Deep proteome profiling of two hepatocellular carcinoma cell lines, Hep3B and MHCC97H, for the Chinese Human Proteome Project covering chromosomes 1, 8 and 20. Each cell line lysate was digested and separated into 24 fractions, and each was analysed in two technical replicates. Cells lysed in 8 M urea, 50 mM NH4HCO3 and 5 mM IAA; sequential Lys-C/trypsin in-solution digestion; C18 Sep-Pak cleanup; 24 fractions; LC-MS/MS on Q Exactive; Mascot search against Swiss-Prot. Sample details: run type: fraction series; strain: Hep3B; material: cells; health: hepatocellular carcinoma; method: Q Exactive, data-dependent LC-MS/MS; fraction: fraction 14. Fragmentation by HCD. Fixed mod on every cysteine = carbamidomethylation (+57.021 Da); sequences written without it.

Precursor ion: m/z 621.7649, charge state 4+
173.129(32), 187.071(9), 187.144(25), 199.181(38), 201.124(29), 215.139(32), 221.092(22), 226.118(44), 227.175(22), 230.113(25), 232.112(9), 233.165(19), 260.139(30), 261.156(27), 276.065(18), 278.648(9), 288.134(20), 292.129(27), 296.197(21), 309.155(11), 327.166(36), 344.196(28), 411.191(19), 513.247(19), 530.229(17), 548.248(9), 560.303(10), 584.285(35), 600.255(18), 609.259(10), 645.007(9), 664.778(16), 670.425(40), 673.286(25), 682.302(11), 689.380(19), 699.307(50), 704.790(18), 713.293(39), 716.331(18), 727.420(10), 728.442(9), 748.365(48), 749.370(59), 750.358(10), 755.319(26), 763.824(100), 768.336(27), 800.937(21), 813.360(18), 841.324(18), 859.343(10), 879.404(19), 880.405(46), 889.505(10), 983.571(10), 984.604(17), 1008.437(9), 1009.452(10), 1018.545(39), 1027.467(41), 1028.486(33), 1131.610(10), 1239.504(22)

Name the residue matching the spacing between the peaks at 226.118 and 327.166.
Subtraction gives 101.048, which matches the residue mass of threonine (T) (101.048).

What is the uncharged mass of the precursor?
Neutral mass = 4 × (m/z − 1.00728) = 2483.030 Da.

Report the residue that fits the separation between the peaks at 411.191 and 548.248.
The match is histidine (H): gap 137.057, residue mass 137.059.

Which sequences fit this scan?
PQTWADCVTWACHHWHTQY
Confidence: high
Not ruled out: none found

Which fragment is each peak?
226.118 b2; 292.129 y2-H2O; 309.155 b3-H2O; 327.166 b3; 411.191 y3; 513.247 b4; 530.229 y4-H2O; 548.248 y4; 584.285 b5; 699.307 b6; 704.790 y10-NH3++; 713.293 y10++; 755.319 y11-NH3++; 763.824 y11++; 768.336 b18+++; 813.360 y12++; 841.324 b7-H2O; 859.343 b7; 1008.437 y7; 1239.504 y9

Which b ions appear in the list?
b2, b3, b4, b5, b6, b7 and b18.

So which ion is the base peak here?
Ion: y11++. m/z: 763.824. Corresponds to the last 11 residues (TWACHHWHTQY), charge 2+.

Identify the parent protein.
Ubiquitin-like modifier-activating enzyme 1 (UBA1, P22314), residues 700 to 718.